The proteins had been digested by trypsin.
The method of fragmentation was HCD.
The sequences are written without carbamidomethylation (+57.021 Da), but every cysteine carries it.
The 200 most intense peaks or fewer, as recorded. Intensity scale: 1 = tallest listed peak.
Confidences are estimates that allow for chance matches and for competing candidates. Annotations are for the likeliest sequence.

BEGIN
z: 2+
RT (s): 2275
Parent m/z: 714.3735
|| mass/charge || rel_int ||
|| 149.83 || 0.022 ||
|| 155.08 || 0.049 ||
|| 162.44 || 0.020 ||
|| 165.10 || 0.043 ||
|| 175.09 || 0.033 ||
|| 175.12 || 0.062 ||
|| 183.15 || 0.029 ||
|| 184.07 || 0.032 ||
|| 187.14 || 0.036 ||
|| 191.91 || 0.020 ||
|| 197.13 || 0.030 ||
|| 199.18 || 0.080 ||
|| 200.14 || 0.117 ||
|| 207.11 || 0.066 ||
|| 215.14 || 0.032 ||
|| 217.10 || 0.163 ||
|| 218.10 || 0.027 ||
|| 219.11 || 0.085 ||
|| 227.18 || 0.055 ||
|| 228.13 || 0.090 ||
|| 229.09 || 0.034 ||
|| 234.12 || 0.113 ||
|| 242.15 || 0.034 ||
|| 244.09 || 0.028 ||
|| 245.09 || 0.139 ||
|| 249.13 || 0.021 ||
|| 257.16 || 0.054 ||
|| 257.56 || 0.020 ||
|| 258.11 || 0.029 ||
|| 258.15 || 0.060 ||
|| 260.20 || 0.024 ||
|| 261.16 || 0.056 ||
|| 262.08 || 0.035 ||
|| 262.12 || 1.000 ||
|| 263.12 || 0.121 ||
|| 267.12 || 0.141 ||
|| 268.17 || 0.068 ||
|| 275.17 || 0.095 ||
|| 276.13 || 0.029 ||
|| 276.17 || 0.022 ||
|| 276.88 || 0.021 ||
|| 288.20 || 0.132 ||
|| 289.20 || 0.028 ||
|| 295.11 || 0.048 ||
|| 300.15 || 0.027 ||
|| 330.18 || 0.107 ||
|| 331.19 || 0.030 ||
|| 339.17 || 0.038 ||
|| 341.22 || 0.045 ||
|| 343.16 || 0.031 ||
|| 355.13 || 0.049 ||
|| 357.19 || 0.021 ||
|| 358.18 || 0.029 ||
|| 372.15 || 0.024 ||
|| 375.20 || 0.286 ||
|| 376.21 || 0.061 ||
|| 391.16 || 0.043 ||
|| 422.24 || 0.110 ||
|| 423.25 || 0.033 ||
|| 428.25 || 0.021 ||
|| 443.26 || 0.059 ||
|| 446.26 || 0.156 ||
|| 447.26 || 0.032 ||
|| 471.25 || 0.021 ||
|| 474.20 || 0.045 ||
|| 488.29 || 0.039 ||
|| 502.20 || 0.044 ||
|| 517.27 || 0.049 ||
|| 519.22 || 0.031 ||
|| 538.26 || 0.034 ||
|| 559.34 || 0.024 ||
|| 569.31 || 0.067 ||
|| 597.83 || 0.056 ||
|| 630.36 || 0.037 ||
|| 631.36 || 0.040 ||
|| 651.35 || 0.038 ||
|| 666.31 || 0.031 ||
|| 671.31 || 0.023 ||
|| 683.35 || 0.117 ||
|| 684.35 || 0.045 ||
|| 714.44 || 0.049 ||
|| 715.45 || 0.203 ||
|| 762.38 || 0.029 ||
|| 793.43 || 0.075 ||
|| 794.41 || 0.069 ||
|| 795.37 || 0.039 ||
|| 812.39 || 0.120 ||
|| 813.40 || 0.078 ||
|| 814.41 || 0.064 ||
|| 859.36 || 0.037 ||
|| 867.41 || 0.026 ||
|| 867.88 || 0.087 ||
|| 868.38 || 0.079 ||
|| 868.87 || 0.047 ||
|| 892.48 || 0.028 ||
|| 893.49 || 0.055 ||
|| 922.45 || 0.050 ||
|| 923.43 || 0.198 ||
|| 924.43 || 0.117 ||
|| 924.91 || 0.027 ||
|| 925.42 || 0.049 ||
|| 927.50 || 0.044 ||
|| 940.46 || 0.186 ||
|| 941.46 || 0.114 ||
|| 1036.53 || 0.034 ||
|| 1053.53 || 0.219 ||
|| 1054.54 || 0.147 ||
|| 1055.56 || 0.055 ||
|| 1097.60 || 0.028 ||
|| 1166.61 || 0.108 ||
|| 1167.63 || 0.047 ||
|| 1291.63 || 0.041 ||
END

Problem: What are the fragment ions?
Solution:
275.17 → y2 +QK
422.24 → y3 +F
569.31 → y4 +F
683.35 → y5 +N
812.39 → y6 +E
940.46 → y7 +Q
1053.53 → y8 +L
1166.61 → y9 +L
262.12 → b2 +FN
375.20 → b3 +L
488.29 → b4 +L
257.16 → y2-H2O
258.15 → y2-NH3
795.37 → y6-NH3
922.45 → y7-H2O
923.43 → y7-NH3
1036.53 → y8-NH3
245.09 → b2-NH3
357.19 → b3-H2O
358.18 → b3-NH3
234.12 → a2
199.18 → int(LL-CO)
200.14 → int(NL-CO)
227.18 → int(LL)
228.13 → int(NL)
242.15 → int(LQ)
244.09 → int(EN)
276.13 → int(FQ)
341.22 → int(NLL)
372.15 → int(QEN)
391.16 → int(ENF)
519.22 → int(QENF)
263.12 → b2 M+1
376.21 → b3 M+1
423.25 → y3 M+1
684.35 → y5 M+1
813.40 → y6 M+1
924.43 → y7-NH3 M+1
941.46 → y7 M+1
1054.54 → y8 M+1

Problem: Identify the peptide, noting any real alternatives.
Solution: FNLLQENFFQK - confident

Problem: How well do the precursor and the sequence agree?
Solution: +5.6 ppm, based on a calculated m/z of 714.3695.